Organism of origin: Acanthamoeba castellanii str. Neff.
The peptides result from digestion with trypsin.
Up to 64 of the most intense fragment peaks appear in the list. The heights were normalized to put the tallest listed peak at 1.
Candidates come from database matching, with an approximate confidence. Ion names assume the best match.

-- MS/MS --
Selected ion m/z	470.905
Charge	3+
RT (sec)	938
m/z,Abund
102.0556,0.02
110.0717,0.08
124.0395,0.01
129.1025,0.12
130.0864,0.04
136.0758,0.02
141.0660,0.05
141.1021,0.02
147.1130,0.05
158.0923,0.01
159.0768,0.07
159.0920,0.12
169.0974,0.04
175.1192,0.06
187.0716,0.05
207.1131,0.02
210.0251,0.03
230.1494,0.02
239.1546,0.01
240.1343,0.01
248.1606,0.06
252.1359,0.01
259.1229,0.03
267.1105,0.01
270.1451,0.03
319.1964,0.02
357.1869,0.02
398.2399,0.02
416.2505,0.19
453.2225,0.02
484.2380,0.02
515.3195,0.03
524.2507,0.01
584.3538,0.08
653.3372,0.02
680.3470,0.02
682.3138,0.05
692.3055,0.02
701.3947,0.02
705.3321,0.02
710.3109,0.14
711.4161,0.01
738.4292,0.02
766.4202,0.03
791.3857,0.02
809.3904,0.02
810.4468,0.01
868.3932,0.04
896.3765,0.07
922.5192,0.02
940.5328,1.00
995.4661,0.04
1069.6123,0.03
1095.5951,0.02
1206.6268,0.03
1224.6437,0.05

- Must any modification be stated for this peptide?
  No, there is none to report.

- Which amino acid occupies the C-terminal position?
  Lysine, symbol K.

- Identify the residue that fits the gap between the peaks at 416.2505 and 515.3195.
  The spacing of 99.0690 matches valine (V), whose residue mass is 99.0684.

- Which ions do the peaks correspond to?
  [(147.1130, "y1"), (248.1606, "y2"), (319.1964, "y3"), (416.2505, "y4"), (515.3195, "y5"), (701.3947, "y6"), (1095.5951, "y9"), (1224.6437, "y10"), (187.0716, "b2"), (710.3109, "b6"), (995.4661, "b8"), (129.1025, "y1-H2O"), (130.0864, "y1-NH3"), (230.1494, "y2-H2O"), (398.2399, "y4-H2O"), (1206.6268, "y10-H2O"), (692.3055, "b6-H2O"), (159.0768, "a2"), (682.3138, "a6"), (252.1359, "int PAT-H2O"), (270.1451, "int PAT"), (524.2507, "int EKEH"), (102.0556, "imm(E)"), (110.0717, "imm(H)"), (159.0920, "imm(W)")]

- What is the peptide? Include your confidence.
  GEEKEHWVPATK
Estimated confidence: 99%

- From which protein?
  Small ribosomal subunit protein uS5 (ACA1_048210, L8GFS4), residues 10 to 21.

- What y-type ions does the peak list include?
  y1, y2, y3, y4, y5, y6, y9 and y10.